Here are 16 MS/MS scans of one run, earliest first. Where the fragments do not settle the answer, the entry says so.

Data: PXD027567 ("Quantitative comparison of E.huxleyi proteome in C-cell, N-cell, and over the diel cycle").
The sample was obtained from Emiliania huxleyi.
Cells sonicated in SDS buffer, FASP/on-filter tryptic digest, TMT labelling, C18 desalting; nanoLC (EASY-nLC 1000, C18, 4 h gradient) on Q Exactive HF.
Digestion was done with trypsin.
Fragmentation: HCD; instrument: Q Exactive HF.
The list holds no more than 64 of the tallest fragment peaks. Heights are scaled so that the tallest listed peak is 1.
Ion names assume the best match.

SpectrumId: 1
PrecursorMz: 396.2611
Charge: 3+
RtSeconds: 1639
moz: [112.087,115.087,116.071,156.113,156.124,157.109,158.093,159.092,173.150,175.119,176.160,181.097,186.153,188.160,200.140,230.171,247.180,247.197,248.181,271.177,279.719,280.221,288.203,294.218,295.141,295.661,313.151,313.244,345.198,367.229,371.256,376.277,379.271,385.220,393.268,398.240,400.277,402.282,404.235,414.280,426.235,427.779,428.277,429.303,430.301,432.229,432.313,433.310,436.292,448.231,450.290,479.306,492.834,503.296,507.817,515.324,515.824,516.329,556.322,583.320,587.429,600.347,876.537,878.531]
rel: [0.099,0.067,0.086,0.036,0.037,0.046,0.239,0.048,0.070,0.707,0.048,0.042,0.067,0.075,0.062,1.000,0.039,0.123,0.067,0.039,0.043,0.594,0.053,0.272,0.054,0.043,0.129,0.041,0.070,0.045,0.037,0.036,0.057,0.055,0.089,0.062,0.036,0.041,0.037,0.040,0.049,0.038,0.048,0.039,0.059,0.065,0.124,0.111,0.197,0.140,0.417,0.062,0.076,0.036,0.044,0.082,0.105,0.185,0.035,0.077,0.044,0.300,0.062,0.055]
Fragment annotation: 112.09 [imm(R-17)] | 157.11 [y1-18] | 158.09 [y1-17] | 175.12 [y1] | 230.17 [tag ion] | 271.18 [y2-17] | 288.20 [y2] | 294.22 [b1(2+)] | 313.15 [internal GPAS] | 371.26 [b3(2+)] | 450.29 [b5(2+)] | 583.32 [y6-17] | 587.43 [b1] | 600.35 [y6]
Candidates, best first:
#1 (+229.16)-K(+229.16)GPASLR	0.80
#2 another sequence or form	0.20

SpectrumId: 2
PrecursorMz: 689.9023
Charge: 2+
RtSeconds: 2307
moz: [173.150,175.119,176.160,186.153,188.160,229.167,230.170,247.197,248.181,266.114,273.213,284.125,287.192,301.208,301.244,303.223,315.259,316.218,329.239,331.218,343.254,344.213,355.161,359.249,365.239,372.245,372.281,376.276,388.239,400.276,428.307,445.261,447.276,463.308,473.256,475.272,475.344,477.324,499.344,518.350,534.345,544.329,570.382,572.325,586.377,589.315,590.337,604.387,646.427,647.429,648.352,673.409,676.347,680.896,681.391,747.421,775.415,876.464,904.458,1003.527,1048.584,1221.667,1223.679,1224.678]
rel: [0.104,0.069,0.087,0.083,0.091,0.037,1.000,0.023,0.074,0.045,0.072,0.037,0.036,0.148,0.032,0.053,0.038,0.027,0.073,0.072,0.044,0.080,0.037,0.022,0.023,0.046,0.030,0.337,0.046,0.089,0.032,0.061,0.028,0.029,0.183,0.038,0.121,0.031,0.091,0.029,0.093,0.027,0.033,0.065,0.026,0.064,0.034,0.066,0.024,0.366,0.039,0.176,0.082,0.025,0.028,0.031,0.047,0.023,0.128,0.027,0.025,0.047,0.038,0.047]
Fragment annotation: 230.17 [tag ion] | 303.22 [a1] | 331.22 [b1] | 359.25 [y1-17] | 376.28 [y1] | 388.24 [b2] | 447.28 [a3] | 475.27 [b3] | 475.34 [y2] | 586.38 [y3-18] | 589.32 [b4] | 604.39 [y3] | 648.35 [a5] | 676.35 [b5] | 680.90 [prec-18(2+)] | 681.39 [prec-17(2+)] | 747.42 [a6] | 775.42 [b6] | 876.46 [a7] | 904.46 [b7] | 1003.53 [b8] | 1048.58 [y8]
Candidates, best first:
#1 (+229.16)-TGSNSVEVK(+229.16)	0.99

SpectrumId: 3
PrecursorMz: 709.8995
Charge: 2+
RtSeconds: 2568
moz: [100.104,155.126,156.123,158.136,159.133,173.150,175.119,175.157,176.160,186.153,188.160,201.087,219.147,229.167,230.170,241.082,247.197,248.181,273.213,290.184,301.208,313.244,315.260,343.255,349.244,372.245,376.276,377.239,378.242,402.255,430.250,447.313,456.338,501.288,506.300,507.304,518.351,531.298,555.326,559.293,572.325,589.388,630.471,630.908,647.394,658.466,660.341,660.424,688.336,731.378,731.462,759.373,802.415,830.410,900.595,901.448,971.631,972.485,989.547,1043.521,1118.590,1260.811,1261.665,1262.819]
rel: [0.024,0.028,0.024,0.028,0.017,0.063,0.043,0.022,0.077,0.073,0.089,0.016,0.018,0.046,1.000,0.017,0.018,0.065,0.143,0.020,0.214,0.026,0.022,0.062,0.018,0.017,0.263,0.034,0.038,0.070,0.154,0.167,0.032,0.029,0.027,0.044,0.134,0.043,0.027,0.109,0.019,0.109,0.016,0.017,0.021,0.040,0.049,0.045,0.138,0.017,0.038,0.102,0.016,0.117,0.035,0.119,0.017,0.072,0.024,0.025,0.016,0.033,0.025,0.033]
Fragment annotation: 201.09 [internal EA] | 230.17 [tag ion] | 273.21 [a1] | 301.21 [b1] | 376.28 [y1] | 402.26 [a2] | 430.25 [b2] | 447.31 [y2] | 518.35 [y3] | 531.30 [a3] | 559.29 [b3] | 589.39 [y4] | 660.34 [a4] | 660.42 [y5] | 688.34 [b4] | 731.38 [a5] | 731.46 [y6] | 759.37 [b5] | 802.42 [a6] | 830.41 [b6] | 901.45 [b7] | 972.49 [b8] | 989.55 [y8] | 1043.52 [b9] | 1118.59 [y9]
Candidates, best first:
#1 (+229.16)-AEEEAAAAAK(+229.16)	0.99

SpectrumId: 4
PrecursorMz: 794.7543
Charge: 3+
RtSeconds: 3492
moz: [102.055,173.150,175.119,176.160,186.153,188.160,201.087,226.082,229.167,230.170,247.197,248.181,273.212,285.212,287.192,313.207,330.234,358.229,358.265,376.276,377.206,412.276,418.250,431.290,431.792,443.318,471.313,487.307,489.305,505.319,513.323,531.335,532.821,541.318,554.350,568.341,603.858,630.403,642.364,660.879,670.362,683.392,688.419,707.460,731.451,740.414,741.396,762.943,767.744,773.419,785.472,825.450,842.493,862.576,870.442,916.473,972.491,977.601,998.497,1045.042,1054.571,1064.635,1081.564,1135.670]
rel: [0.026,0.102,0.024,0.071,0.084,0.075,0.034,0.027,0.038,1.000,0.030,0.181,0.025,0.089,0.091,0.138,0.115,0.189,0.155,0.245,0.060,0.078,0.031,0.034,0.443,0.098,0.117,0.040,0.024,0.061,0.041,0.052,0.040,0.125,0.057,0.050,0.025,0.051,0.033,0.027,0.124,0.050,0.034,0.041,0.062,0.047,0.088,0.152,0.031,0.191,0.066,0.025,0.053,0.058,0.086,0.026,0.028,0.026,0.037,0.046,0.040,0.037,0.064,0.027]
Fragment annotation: 102.06 [imm(E)] | 230.17 [tag ion] | 358.27 [y1-18] | 376.28 [y1] | 377.21 [b1] | 412.28 [b2-64] | 431.79 [y3(2+)] | 487.31 [y2-18] | 489.31 [y4(2+)] | 505.32 [y2] | 532.82 [y5(2+)] | 541.32 [b3-64] | 568.34 [y6(2+)] | 603.86 [y7(2+)] | 660.88 [y8(2+)] | 670.36 [b4-64] | 741.40 [b5-64] | 773.42 [prec-64(3+)] | 862.58 [y3] | 870.44 [b6-64] | 977.60 [y4] | 998.50 [b7-64] | 1064.64 [y5] | 1135.67 [y6]
Candidates, best first:
#1 (+229.16)-M(+15.99)VEEAEQNAASDK(+229.16)EK(+229.16)	0.99

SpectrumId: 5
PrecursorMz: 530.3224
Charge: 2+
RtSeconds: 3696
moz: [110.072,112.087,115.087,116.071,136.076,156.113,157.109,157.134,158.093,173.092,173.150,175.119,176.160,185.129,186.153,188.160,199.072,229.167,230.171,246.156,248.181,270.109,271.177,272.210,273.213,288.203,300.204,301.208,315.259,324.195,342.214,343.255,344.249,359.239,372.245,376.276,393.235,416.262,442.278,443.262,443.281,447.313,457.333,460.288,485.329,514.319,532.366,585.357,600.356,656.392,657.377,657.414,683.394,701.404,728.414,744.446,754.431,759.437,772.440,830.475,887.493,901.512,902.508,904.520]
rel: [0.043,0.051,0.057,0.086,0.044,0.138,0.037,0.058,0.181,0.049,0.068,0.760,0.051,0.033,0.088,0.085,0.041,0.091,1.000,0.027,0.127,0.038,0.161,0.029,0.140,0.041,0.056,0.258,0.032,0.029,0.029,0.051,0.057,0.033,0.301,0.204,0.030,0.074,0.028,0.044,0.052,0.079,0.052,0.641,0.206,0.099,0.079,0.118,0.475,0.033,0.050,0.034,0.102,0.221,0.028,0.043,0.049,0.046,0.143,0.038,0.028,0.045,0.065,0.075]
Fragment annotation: 112.09 [imm(R-17)] | 157.11 [y1-18] | 157.13 [internal AI-28] | 158.09 [y1-17] | 173.09 [internal TA] | 175.12 [y1] | 185.13 [internal AI] | 230.17 [tag ion] | 271.18 [y2-17] | 273.21 [a1] | 288.20 [y2] | 301.21 [b1] | 342.21 [y3-17] | 344.25 [a2] | 359.24 [y3] | 372.25 [b2] | 442.28 [y4-18] | 443.26 [y4-17] | 457.33 [a3] | 460.29 [y4] | 485.33 [b3] | 600.36 [b4] | 683.39 [b5-18] | 701.40 [b5] | 744.45 [a6] | 754.43 [b6-18] | 759.44 [y7] | 772.44 [b6]
Candidates, best first:
#1 (+229.16)-AAIDTAIR	0.99

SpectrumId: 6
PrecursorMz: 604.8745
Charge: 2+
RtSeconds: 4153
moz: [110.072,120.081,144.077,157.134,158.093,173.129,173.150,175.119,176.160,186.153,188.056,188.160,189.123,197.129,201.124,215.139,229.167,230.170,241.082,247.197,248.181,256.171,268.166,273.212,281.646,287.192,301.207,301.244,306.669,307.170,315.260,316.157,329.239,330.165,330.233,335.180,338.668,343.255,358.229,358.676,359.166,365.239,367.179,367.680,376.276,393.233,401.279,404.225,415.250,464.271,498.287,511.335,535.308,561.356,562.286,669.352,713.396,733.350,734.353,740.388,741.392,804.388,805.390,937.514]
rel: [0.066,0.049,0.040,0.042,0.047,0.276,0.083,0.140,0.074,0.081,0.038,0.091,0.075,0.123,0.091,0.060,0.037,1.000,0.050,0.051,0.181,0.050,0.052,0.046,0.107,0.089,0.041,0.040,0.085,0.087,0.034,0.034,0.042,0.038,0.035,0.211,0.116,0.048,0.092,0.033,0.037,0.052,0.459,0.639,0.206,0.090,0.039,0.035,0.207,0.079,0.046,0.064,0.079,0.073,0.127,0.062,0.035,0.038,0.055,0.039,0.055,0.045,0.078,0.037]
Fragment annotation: 230.17 [tag ion] | 365.24 [a1] | 376.28 [y1] | 393.23 [b1] | 464.27 [b2] | 535.31 [b3] | 561.36 [y3]
Candidates, best first:
#1 (+229.16)-YAALGQK(+229.16)	0.85
#2 another sequence or form	0.15

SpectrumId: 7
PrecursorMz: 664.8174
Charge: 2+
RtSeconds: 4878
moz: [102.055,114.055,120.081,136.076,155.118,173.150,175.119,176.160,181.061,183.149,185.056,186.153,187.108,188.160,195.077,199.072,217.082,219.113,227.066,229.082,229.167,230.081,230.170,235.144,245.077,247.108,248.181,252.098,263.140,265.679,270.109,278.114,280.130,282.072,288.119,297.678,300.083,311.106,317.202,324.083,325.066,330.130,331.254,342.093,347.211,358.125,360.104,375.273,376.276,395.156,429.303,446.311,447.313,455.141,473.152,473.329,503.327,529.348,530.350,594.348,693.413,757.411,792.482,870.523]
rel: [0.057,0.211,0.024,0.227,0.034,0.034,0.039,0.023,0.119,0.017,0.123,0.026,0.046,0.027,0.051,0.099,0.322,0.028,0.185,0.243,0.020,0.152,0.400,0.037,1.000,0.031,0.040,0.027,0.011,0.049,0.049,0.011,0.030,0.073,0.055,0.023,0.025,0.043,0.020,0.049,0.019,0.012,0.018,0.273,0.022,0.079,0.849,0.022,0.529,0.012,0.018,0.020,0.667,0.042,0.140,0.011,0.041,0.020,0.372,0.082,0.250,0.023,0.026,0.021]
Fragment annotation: 102.06 [imm(E)] | 114.06 [b1] | 136.08 [imm(Y)] | 229.08 [b2] | 230.17 [tag ion] | 330.13 [a3] | 342.09 [internal DED-18] | 358.13 [b3] | 360.10 [internal DED] | 376.28 [y1] | 429.30 [y2-18] | 447.31 [y2] | 455.14 [b4-18] | 473.15 [b4] | 530.35 [y3-64] | 594.35 [y3] | 693.41 [y4-64] | 757.41 [y4] | 792.48 [y5-64]
Candidates, best first:
#1 (+42.01)-ADEDVYM(+15.99)AK(+229.16)	0.99

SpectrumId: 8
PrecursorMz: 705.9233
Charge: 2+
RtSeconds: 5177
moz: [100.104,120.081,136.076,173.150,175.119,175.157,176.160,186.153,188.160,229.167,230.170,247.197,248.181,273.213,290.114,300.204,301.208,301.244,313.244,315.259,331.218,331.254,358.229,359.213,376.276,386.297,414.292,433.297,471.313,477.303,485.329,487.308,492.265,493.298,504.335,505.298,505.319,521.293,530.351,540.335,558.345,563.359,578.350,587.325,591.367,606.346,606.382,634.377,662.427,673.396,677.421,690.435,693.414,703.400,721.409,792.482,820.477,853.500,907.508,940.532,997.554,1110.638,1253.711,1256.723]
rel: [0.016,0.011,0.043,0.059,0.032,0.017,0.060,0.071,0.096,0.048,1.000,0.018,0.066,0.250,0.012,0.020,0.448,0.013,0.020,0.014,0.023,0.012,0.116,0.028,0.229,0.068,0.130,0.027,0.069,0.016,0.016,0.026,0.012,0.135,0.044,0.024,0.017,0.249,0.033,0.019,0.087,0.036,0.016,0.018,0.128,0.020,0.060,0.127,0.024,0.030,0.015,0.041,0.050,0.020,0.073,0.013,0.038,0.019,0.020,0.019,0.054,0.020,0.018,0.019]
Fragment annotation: 136.08 [imm(Y)] | 230.17 [tag ion] | 273.21 [a1] | 301.21 [b1] | 376.28 [y1] | 386.30 [a2] | 414.29 [b2] | 471.31 [b3] | 487.31 [y2-17] | 504.34 [y2] | 530.35 [a4] | 540.34 [b4-18] | 558.35 [b4] | 591.37 [y3] | 690.44 [y4] | 693.41 [a5] | 703.40 [b5-18] | 721.41 [b5] | 792.48 [a6] | 820.48 [b6] | 853.50 [y5] | 907.51 [b7] | 940.53 [y6] | 997.55 [y7] | 1110.64 [y8]
Candidates, best first:
#1 (+229.16)-AIGSYVSQK(+229.16)	0.99

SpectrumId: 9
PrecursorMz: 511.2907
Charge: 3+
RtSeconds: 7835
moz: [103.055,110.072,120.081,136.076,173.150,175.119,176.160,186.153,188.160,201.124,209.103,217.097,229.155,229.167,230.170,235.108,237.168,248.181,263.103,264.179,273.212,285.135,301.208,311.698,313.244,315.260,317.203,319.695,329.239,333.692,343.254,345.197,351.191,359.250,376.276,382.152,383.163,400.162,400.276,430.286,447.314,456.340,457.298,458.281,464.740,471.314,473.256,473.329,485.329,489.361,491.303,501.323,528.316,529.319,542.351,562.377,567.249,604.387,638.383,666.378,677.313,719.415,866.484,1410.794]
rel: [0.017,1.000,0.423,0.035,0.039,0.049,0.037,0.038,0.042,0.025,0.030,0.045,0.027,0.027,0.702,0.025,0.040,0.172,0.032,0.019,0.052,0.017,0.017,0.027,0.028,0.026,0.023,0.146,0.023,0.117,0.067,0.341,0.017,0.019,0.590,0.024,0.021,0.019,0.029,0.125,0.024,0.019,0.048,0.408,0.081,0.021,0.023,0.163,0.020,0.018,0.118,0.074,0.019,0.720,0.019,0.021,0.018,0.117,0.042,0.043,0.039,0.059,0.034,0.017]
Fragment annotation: 110.07 [imm(H)] | 120.08 [imm(F)] | 209.10 [internal AH] | 230.17 [tag ion] | 235.11 [internal FD-28] | 263.10 [internal FD] | 285.14 [internal HF] | 317.20 [a1] | 333.69 [b4(2+)] | 345.20 [b1] | 359.25 [y1-17] | 376.28 [y1] | 400.16 [internal HFD] | 430.29 [a2] | 458.28 [b2] | 464.74 [b6(2+)] | 491.30 [y2] | 501.32 [a3] | 529.32 [b3] | 604.39 [y3] | 638.38 [a4] | 666.38 [b4] | 719.42 [y4] | 866.48 [y5]
Candidates, best first:
#1 (+229.16)-DIAHFDLDK(+229.16)	0.99

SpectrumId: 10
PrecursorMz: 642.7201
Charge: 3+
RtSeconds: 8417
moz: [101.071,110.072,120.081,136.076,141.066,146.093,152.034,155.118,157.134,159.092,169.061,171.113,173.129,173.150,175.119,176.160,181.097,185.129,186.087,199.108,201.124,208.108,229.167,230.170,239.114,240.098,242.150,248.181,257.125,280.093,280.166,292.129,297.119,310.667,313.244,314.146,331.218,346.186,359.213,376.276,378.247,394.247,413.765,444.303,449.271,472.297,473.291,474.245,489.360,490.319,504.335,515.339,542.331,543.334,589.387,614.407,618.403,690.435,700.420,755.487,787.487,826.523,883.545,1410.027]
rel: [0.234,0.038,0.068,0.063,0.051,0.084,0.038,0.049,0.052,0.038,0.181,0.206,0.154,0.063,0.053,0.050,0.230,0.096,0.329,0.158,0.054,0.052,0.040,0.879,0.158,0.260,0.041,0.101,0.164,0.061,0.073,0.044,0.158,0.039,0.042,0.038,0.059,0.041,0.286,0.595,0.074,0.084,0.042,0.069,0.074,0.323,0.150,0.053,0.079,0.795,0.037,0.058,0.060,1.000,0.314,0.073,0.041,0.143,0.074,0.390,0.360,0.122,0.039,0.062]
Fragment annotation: 101.07 [imm(Q)] | 157.13 [internal LA-28] | 171.11 [internal AV] | 173.13 [internal TV-28] | 181.10 [internal PT-18] | 185.13 [internal LA] | 186.09 [internal GQ] | 199.11 [internal PT] | 201.12 [internal TV] | 230.17 [tag ion] | 242.15 [internal IAG] | 257.13 [internal QQ] | 314.15 [internal GQQ] | 331.22 [a1] | 359.21 [b1] | 376.28 [y1] | 394.25 [y5(2+)] | 444.30 [a2] | 449.27 [y6-18(2+)] | 472.30 [b2] | 473.29 [y2-17] | 490.32 [y2] | 515.34 [a3] | 543.33 [b3] | 589.39 [y3] | 690.44 [y4] | 755.49 [b5] | 787.49 [y5] | 826.52 [b6] | 883.55 [b7]
Candidates, best first:
#1 (+229.16)-ELAVIAGQQPTVNK(+229.16)	0.99

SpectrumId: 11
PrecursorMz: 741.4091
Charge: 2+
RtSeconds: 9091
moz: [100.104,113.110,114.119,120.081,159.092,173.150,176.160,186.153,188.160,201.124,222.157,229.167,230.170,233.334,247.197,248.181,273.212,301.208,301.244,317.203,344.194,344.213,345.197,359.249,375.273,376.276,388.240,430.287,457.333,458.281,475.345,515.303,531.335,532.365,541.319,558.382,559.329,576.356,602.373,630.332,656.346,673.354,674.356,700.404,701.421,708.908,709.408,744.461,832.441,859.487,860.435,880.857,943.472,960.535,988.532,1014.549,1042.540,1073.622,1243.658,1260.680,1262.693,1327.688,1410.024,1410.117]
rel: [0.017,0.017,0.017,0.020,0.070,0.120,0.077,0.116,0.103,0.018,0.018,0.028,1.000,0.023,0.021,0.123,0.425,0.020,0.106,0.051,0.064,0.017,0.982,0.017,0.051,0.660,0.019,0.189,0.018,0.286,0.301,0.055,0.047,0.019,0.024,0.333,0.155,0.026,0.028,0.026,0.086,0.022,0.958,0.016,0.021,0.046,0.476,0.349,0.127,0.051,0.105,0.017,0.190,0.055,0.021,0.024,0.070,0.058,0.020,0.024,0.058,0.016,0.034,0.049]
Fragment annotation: 159.09 [imm(W)] | 230.17 [tag ion] | 317.20 [a1] | 345.20 [b1] | 359.25 [y1-17] | 376.28 [y1] | 430.29 [a2] | 457.33 [y2-18] | 458.28 [b2] | 475.35 [y2] | 531.34 [a3] | 541.32 [b3-18] | 558.38 [y3-64] | 559.33 [b3] | 656.35 [b4-18] | 674.36 [b4] | 709.41 [prec-64(2+)] | 744.46 [y4-64] | 832.44 [a5] | 859.49 [y5-64] | 860.44 [b5] | 943.47 [b6-64] | 960.54 [y6-64] | 1042.54 [b7-64] | 1073.62 [y7-64]
Candidates, best first:
#1 (+229.16)-DLTDWM(+15.99)VK(+229.16)	0.99

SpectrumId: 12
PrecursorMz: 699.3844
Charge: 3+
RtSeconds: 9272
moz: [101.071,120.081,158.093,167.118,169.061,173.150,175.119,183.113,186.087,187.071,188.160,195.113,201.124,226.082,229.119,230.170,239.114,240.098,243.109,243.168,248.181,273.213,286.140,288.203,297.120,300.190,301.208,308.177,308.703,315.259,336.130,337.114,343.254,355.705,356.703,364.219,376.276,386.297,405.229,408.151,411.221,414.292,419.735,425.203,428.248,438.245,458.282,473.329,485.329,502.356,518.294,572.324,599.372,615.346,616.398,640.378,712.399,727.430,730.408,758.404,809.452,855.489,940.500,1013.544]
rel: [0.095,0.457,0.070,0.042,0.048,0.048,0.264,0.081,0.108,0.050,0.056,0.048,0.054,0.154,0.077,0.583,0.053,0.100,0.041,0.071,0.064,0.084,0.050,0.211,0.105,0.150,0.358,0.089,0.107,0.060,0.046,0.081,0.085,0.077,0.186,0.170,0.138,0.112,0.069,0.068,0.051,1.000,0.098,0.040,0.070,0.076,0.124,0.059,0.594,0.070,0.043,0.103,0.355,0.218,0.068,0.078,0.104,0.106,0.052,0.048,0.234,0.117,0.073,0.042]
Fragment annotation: 101.07 [imm(Q)] | 120.08 [imm(F)] | 158.09 [y1-17] | 167.12 [internal PP-28] | 169.06 [internal EG-18] | 175.12 [y1] | 186.09 [internal AN] | 187.07 [internal EG] | 195.11 [internal PP] | 201.12 [internal VE-28] | 229.12 [internal VE] | 230.17 [tag ion] | 243.11 [internal NQ] | 273.21 [a1] | 286.14 [internal VEG] | 288.20 [y2] | 301.21 [b1] | 308.18 [y5(2+)] | 356.70 [y6(2+)] | 386.30 [a2] | 405.23 [y7(2+)] | 414.29 [b2] | 425.20 [internal PPTE] | 485.33 [b3] | 518.29 [y4] | 599.37 [b4] | 615.35 [y5] | 712.40 [y6] | 727.43 [b5] | 809.45 [y7] | 855.49 [b6] | 1013.54 [y9]
Candidates, best first:
#1 (+229.16)-AIANQQVEGFPPPTELR	0.99

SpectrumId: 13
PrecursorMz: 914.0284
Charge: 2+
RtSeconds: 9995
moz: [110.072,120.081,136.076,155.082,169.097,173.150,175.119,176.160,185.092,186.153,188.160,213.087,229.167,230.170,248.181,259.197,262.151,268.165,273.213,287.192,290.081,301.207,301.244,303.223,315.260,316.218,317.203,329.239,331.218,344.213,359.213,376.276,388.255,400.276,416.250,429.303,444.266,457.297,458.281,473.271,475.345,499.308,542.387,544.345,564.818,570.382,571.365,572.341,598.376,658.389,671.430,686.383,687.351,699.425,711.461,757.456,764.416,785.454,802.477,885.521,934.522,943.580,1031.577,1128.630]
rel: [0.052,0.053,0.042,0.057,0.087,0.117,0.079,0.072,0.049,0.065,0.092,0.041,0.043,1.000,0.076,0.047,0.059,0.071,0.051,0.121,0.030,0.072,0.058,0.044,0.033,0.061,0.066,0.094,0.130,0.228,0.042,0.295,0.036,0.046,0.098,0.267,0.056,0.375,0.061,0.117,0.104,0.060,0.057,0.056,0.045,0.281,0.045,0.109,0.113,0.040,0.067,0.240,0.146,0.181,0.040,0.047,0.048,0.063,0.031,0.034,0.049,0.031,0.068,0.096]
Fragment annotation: 230.17 [tag ion] | 259.20 [a1] | 268.17 [internal PGI] | 287.19 [b1] | 316.22 [a2] | 344.21 [b2] | 376.28 [y1] | 429.30 [a3] | 457.30 [b3] | 475.35 [y2] | 542.39 [a4] | 564.82 [y8(2+)] | 570.38 [b4] | 671.43 [a5] | 699.43 [b5] | 764.42 [y4] | 934.52 [y6] | 1031.58 [y7] | 1128.63 [y8]
Candidates, best first:
#1 (+229.16)-GGILEPPGIC(+57.02)EVK(+229.16)	0.99

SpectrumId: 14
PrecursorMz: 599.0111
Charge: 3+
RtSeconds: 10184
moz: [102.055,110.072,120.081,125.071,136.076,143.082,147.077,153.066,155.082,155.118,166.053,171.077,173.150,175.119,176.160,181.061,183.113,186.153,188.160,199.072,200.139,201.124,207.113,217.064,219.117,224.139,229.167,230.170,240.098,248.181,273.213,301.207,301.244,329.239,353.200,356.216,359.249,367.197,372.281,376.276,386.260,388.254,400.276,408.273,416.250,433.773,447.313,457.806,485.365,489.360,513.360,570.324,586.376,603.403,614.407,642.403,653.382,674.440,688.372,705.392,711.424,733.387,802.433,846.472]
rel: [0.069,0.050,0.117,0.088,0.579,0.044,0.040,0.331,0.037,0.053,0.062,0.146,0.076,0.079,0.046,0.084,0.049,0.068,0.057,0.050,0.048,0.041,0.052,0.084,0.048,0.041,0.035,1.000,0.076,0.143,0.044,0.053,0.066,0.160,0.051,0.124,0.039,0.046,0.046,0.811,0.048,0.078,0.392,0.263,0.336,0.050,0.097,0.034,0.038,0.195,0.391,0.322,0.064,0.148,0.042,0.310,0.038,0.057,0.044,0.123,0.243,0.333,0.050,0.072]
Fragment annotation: 136.08 [imm(Y)] | 230.17 [tag ion] | 359.25 [y1-17] | 376.28 [y1] | 388.25 [a1] | 416.25 [b1] | 489.36 [y2] | 570.32 [b3] | 586.38 [y3-17] | 603.40 [y3] | 674.44 [y4] | 705.39 [a4] | 733.39 [b4] | 846.47 [b5]
Candidates, best first:
#1 (+229.16)-WPGYLSTSANIK(+229.16)	0.99

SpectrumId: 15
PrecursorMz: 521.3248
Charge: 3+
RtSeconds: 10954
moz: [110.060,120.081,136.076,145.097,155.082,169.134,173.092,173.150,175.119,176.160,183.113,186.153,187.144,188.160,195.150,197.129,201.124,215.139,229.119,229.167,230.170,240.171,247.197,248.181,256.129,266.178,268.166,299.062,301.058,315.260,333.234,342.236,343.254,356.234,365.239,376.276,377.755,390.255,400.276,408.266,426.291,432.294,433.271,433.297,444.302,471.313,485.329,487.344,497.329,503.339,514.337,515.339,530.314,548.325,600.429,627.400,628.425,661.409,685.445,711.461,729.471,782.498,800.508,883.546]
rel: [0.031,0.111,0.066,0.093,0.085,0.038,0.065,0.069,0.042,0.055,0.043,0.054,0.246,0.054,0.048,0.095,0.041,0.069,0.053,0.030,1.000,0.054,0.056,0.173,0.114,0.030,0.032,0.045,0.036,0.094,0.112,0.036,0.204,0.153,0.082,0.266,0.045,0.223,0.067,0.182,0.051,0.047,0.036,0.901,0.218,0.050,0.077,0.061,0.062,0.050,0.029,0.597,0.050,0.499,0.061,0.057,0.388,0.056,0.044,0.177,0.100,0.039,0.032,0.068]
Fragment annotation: 145.10 [internal TA-28] | 155.08 [internal TA-18] | 173.09 [internal TA] | 187.14 [internal LT-28] | 197.13 [internal LT-18] | 201.12 [internal LD-28] | 215.14 [internal LT] | 229.12 [internal LD] | 230.17 [tag ion] | 315.26 [a1] | 343.25 [b1] | 376.28 [y1] | 426.29 [b2-18] | 433.30 [y2] | 444.30 [b2] | 487.34 [a3] | 497.33 [b3-18] | 515.34 [b3] | 530.31 [y3-18] | 548.33 [y3] | 600.43 [a4] | 628.43 [b4] | 661.41 [y4] | 711.46 [b5-18] | 729.47 [b5] | 782.50 [b6-18] | 800.51 [b6] | 883.55 [b7-18]
Candidates, best first:
#1 (+229.16)-LTALTATLDGK(+229.16)	0.99

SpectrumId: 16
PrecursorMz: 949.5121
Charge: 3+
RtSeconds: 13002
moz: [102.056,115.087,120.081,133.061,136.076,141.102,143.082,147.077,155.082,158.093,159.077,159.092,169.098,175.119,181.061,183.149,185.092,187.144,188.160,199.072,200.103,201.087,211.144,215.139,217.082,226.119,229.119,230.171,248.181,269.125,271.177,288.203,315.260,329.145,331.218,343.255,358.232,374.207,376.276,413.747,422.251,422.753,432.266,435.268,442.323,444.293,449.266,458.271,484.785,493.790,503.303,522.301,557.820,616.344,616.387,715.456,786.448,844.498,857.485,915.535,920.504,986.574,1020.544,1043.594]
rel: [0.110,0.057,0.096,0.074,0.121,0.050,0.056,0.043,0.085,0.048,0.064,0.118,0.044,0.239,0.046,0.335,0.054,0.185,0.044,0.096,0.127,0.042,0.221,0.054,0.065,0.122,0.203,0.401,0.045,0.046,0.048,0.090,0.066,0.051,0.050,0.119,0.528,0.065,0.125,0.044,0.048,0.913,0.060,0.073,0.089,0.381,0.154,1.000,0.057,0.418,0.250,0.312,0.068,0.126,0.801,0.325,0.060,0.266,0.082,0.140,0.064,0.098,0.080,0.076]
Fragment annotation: 102.06 [imm(E)] | 136.08 [imm(Y)] | 158.09 [y1-17] | 175.12 [y1] | 200.10 [internal AAG] | 226.12 [internal GAP] | 230.17 [tag ion] | 271.18 [y2-17] | 288.20 [y2] | 329.15 [internal EAAG] | 331.22 [b1] | 374.21 [internal PLY] | 432.27 [b2] | 444.29 [y4] | 503.30 [b3] | 616.34 [y6] | 616.39 [b4] | 715.46 [b5] | 786.45 [y8] | 844.50 [b6] | 857.49 [y9] | 915.54 [b7] | 986.57 [b8] | 1020.54 [y10] | 1043.59 [b9]
Candidates, best first:
#1 (+229.16)-TTALVEAAGAASESGAPLYAGIGDGVLR	0.99